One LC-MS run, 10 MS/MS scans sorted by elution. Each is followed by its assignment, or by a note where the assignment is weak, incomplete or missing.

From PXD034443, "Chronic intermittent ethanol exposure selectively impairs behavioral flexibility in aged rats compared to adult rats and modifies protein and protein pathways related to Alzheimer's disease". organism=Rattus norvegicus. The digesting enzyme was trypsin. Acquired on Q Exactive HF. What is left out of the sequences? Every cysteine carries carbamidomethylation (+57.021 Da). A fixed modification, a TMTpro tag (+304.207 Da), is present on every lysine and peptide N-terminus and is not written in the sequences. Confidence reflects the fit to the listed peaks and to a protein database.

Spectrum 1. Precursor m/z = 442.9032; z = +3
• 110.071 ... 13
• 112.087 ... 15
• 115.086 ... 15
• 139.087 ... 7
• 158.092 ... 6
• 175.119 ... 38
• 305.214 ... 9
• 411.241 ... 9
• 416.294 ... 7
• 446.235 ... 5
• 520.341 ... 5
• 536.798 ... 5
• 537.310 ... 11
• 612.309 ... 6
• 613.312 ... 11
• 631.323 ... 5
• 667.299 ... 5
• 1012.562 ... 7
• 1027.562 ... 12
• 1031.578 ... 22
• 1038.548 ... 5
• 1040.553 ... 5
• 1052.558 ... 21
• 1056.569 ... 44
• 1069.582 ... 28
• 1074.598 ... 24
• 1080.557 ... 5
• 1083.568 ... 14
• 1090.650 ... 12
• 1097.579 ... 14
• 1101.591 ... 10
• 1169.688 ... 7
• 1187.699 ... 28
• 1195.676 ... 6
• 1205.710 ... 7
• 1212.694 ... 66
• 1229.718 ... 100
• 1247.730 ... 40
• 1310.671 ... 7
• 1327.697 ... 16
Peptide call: RRPS(ph)AAER (0.80); something unlisted (0.20)
Measured neutral mass: 1325.688 Da
Matched peaks:
  175.119 y1 +R
  446.235 y4 +AAE
  158.092 y1-NH3
  612.309 y6-H3PO4
  112.087 R-NH3 immonium
  305.214 whole tag

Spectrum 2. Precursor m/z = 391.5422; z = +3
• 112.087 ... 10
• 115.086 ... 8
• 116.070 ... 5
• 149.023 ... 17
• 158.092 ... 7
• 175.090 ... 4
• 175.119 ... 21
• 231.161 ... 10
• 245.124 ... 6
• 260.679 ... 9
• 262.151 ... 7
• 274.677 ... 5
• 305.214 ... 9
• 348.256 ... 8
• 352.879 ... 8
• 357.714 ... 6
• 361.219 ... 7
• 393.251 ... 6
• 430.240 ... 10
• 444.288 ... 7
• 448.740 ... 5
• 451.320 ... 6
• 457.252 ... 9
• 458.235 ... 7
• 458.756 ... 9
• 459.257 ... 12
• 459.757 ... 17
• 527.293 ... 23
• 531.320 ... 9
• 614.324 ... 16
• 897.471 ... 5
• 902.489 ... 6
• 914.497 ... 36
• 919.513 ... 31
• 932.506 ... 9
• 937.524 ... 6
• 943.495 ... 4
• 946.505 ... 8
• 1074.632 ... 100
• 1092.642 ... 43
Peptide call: RSPS(ph)VSR (0.80); something unlisted (0.20)
Measured neutral mass: 1171.605 Da
Matched peaks:
  175.119 y1 +R
  262.151 y2 +S
  361.219 y3 +V
  231.161 b1++ +R
  274.677 b2++ +S
  158.092 y1-NH3
  245.124 y2-NH3
  430.240 y4-H3PO4
  527.293 y5-H3PO4
  614.324 y6-H3PO4
  531.320 b2-NH3
  357.714 b4-H3PO4++
  112.087 R-NH3 immonium
  305.214 whole tag

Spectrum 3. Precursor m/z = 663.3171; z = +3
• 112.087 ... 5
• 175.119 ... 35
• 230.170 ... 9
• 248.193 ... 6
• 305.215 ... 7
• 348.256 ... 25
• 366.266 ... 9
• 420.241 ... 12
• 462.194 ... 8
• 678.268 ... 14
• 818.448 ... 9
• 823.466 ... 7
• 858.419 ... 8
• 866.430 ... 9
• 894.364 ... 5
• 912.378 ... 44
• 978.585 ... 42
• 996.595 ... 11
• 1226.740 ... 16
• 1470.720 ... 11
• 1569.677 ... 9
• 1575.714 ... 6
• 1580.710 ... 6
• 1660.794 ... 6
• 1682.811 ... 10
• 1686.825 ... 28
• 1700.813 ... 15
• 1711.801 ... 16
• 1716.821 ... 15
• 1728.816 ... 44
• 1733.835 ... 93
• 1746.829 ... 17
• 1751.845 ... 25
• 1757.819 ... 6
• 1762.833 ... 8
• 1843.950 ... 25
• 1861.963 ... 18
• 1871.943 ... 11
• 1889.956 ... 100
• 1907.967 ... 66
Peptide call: none found
Measured neutral mass: 1986.929 Da

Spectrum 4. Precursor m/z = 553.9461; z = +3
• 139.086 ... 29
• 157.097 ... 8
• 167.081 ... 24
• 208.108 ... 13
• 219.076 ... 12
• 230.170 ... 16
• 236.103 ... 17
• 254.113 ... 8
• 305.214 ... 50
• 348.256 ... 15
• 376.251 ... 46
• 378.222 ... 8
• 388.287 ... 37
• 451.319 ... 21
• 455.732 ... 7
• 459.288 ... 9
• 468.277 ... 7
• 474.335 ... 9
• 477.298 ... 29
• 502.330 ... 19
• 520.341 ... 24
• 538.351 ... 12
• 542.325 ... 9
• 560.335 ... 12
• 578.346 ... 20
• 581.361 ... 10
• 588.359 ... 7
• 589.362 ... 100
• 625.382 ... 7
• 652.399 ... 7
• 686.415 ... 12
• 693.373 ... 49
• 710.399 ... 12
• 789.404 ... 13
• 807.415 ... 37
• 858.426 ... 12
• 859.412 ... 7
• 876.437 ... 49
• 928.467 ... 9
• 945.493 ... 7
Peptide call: none found
Measured neutral mass: 1658.816 Da

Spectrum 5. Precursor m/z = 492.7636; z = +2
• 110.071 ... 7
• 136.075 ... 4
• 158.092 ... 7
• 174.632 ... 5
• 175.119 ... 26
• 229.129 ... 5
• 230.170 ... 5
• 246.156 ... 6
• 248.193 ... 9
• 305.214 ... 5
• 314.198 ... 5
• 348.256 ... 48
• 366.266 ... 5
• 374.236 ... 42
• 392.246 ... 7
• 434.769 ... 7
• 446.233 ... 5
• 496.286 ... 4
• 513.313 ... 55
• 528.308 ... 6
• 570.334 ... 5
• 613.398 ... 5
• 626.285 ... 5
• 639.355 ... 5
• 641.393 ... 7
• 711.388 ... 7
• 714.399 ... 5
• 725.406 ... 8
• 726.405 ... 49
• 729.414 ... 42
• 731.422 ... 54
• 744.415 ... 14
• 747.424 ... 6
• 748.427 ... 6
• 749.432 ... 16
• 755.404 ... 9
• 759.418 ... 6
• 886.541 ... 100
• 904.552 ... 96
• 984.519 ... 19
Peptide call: no peptide assigned
Measured neutral mass: 983.513 Da

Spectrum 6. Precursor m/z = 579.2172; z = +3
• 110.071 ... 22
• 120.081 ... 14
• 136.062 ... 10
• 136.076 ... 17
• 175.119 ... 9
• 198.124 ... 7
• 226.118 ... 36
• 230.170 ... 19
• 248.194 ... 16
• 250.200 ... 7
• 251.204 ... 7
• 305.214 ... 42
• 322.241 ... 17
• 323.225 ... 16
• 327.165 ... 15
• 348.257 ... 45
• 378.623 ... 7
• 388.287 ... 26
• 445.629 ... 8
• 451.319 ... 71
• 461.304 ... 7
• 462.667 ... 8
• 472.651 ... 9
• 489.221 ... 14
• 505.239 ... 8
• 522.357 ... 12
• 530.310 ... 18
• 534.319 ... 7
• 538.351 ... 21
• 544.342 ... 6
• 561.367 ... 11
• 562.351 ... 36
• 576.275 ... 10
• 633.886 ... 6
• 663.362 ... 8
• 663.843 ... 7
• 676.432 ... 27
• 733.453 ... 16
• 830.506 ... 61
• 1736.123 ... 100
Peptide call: no peptide assigned
Measured neutral mass: 1734.630 Da

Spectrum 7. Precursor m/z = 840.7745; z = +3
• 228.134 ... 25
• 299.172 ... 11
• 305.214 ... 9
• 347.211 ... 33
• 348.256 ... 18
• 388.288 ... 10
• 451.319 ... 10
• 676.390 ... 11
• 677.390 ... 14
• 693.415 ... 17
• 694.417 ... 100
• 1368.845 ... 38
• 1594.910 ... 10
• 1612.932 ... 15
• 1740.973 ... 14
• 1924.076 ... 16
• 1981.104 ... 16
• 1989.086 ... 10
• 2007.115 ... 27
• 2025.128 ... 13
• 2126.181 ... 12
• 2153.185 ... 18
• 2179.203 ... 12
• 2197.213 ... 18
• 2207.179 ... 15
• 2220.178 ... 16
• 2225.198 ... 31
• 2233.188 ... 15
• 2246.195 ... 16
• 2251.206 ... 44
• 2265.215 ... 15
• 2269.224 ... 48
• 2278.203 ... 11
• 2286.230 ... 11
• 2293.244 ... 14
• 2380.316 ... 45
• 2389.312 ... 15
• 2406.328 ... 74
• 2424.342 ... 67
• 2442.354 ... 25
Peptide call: unidentified
Measured neutral mass: 2519.302 Da

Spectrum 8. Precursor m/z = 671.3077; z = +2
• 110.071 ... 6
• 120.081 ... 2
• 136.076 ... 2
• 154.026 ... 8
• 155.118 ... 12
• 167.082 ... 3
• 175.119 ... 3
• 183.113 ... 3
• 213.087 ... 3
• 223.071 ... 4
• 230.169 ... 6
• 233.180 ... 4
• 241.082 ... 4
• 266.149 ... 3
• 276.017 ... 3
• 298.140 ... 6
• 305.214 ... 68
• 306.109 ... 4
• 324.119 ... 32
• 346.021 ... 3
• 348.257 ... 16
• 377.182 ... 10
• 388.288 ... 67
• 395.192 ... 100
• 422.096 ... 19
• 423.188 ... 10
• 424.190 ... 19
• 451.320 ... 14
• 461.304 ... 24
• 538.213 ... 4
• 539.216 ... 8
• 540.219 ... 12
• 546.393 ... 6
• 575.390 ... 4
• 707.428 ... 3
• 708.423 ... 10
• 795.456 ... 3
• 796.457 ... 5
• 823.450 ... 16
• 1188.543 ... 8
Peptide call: no confident match
Measured neutral mass: 1340.601 Da

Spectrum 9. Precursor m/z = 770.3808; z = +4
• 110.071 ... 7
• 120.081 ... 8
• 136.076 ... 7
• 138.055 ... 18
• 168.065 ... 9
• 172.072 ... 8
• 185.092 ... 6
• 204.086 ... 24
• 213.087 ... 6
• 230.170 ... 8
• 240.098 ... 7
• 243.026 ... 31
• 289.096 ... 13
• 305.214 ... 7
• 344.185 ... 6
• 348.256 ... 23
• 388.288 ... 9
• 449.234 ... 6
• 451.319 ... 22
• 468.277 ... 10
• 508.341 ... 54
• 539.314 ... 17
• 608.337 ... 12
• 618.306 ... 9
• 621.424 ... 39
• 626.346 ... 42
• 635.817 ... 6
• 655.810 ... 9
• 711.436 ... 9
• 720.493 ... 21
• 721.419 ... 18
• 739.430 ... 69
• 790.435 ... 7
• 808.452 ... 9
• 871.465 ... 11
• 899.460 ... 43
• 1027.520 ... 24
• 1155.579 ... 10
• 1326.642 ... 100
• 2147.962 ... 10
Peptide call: VM(ox)GISQDNWHNCTRAAARESPTTR (0.60); something unlisted (0.40)
Measured neutral mass: 3077.494 Da
Matched peaks:
  608.337 b3 +VM(ox)G
  721.419 b4 +I
  808.452 b5 +S
  899.460 y8-H2O
  790.435 b5-H2O
  110.071 H immonium
  305.214 whole tag

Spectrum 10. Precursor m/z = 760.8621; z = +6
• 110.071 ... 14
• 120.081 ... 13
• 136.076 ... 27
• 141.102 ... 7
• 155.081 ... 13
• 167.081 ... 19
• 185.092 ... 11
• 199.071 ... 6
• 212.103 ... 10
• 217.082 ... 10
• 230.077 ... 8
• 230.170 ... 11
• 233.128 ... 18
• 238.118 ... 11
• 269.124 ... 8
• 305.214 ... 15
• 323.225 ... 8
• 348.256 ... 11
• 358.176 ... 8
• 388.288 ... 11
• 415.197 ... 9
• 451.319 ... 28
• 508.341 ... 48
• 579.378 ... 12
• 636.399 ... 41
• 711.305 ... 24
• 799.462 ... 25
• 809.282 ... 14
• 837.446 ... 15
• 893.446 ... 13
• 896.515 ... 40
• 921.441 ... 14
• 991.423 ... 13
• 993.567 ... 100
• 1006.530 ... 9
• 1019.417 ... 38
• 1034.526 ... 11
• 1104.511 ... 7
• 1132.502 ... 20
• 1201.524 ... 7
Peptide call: no confident match
Measured neutral mass: 4559.129 Da